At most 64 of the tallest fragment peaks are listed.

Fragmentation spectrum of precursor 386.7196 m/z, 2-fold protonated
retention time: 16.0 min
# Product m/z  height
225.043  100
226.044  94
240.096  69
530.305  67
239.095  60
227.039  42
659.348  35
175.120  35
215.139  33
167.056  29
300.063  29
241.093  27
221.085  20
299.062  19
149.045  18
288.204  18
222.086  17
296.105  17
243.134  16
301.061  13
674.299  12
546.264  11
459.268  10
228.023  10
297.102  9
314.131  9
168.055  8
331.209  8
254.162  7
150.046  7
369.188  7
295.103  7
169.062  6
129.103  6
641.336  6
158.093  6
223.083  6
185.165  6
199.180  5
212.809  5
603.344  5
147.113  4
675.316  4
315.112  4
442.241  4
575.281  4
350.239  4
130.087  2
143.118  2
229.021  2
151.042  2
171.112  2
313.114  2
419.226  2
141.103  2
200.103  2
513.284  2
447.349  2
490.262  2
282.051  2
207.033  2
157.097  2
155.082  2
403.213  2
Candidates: {"LEAQGVR": 0.99}
Elemental formula: C32H57N11O11 | Calculated monoisotopic mass: 771.4239 Da | Precursor mass error: +1.0 ppm | Explained intensity: 23% | Protein match: Heme exporter protein D (BruAb1_0094, Q57FS4) | Location: 40-46 | Protein's organism: Brucella abortus
Identified fragments:
y1-NH3: 158.093
y1: 175.120
a2: 215.139
b2: 243.134
y3: 331.209
y4-NH3: 442.241
y4: 459.268
y5-NH3: 513.284
y5: 530.305
y6-H2O: 641.336
y6: 659.348

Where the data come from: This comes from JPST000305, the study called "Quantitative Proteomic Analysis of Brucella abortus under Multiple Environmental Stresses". Sample origin: Brucella abortus. Brucella abortus was exposed for 3 h to seven single stresses (serum, nutrient starvation, acid/heat/salt/osmotic, peroxide/nitric oxide, oxygen deficiency, iron limitation, polymyxin B) and a combined multi-stress, then compared with a control grown in tryptic soy broth. Label-free proteomics quantified the proteome changes, with two biological and two technical replicates per condition. The sample: strain: 104-M; material: cells. Proteins were proteolysed with trypsin. Measured on Q Exactive.